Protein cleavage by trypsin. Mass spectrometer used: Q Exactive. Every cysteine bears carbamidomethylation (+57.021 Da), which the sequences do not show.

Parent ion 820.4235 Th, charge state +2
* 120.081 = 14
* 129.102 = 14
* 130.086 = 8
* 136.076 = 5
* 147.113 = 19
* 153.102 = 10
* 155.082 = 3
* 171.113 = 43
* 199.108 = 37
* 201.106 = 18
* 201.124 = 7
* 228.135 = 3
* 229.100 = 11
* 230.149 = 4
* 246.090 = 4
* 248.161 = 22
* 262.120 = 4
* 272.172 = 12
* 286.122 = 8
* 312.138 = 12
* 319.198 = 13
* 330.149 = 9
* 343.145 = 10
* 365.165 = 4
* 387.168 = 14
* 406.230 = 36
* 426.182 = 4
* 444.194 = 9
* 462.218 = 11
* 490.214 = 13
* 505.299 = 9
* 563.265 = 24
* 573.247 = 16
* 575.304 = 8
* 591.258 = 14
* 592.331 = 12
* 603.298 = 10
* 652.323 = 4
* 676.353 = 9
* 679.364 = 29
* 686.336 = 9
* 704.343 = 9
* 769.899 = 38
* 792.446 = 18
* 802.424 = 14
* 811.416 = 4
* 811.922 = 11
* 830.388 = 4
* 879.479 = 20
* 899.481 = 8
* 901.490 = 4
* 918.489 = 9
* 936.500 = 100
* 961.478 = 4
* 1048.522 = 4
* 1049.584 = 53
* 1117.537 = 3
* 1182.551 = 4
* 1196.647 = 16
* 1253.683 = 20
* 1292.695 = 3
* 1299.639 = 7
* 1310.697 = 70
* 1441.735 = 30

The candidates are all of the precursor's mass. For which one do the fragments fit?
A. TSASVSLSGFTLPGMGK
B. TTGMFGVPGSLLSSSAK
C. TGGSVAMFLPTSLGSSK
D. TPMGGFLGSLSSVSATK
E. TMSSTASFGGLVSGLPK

(D)
Matched b and y ions by option: 2 for A, 5 for B, 4 for C, 24 for D and 2 for E.

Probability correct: 99%
Fragment annotation: 147.11 is y1, 248.16 is y2, 319.20 is y3, 406.23 is y4, 505.30 is y5, 592.33 is y6, 679.36 is y7, 792.45 is y8, 879.48 is y9, 936.50 is y10, 1049.58 is y11, 1196.65 is y12, 1253.68 is y13, 1310.70 is y14, 1441.74 is y15, 769.90 is y16++, 199.11 is b2, 330.15 is b3, 387.17 is b4, 444.19 is b5, 591.26 is b6, 704.34 is b7, 961.48 is b10, 1048.52 is b11, 129.10 is y1-H2O, 130.09 is y1-NH3, 230.15 is y2-H2O, 575.30 is y6-NH3, 918.49 is y10-H2O, 1292.70 is y14-H2O, 312.14 is b3-H2O, 426.18 is b5-H2O, 573.25 is b6-H2O, 686.34 is b7-H2O, 830.39 is b9-H2O, 1117.54 is b12-H2O, 171.11 is a2, 563.27 is a6, 676.35 is a7, 811.42 is precursor-H2O++, 201.11 is internal PM-CO, 201.12 is internal SL, 229.10 is internal PM, 246.09 is internal MGG, 262.12 is internal GGF, 286.12 is internal PMG, 343.15 is internal PMGG, 490.21 is internal PMGGF, 603.30 is internal PMGGFL, 120.08 is imm. F